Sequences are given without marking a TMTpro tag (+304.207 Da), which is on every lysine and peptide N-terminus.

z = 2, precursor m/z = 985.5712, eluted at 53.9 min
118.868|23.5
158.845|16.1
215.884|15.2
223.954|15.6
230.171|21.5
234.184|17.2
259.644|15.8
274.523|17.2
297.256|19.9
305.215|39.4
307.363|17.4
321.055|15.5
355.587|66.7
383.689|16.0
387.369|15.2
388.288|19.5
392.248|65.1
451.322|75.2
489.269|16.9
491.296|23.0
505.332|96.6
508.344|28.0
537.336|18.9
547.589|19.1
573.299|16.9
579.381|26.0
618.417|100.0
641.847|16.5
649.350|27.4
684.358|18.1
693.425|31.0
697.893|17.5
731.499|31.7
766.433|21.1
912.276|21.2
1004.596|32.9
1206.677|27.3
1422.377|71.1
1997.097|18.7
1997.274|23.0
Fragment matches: y1 +K = 451.322; y2 +Q = 579.381; y3 +N = 693.425; b1 +S = 392.248; b2 +L = 505.332; b3 +L = 618.417; b4 +L = 731.499; b7 +GTD = 1004.596; b9 +MA = 1206.677; tag ion = 305.215
Hits:
  SLLLGTDMAANQK (prob. 0.99)
Molecular formula: C73[13C]14H150N18[15N]4O26S | Monoisotopic mass: 1969.1163 Da | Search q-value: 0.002 | Source protein: Pyridine nucleotide-disulfide oxidoreductase domain-containing protein 2 (Pyroxd2, Q3U4I7) | Protein positions: 134-146 | Taxon: Mus musculus | Observed mass: 1969.128 Da

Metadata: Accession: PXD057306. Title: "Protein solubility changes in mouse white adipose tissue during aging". The sample material stems from Mus musculus. Sample conditions: run type: fraction series; material: white adipose tissue; fraction: basic pH reverse phase fraction 40. Proteins were subjected to digestion with trypsin. The spectra come from Q Exactive HF, and fragmentation was by HCD.